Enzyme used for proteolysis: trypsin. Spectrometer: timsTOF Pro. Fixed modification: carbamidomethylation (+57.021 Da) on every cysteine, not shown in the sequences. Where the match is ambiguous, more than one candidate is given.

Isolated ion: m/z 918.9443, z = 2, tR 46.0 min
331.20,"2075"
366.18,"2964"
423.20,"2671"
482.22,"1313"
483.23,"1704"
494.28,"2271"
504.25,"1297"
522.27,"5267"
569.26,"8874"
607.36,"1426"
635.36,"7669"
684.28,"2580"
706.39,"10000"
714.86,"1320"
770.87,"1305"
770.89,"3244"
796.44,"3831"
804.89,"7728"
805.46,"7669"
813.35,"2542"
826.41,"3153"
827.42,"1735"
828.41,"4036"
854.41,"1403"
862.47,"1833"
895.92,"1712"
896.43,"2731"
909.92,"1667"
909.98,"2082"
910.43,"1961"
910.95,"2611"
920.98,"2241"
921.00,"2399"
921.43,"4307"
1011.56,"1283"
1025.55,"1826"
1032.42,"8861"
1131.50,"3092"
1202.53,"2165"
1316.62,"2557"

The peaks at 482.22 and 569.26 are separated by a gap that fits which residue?
gap=87.04; residue=serine (S); residue mass=87.03

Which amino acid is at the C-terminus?
The residue is tyrosine (Y).

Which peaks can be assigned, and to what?
y4+ at 482.22 | y5+ +S at 569.26 | y6+ +D at 684.28 | y10+ at 1032.42 | y11+ +V at 1131.50 | y12+ +A at 1202.53 | y16++ at 804.89 | b3+ +LDH at 366.18 | b4+ +G at 423.20 | b5+ +V at 522.27 | b6+ +L at 635.36 | b7+ +A at 706.39 | b8+ +V at 805.46 | b9+ +G at 862.47 | b10+ +Y at 1025.55 | b16++ at 770.89 | b17++ +D at 828.41 | b5-H2O+ at 504.25 | parent-NH3++ at 910.43

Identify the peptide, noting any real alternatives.
LDHGVLAVGYGADSGKDY
Estimated probability: 0.99

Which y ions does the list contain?
y4, y5, y6, y10, y11, y12 and y16.

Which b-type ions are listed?
b3, b4, b5, b6, b7, b8, b9, b10, b16 and b17.

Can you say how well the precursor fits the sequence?
Calculation gives m/z 918.9418, hence an error of +2.8 ppm.

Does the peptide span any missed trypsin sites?
1 (after K16).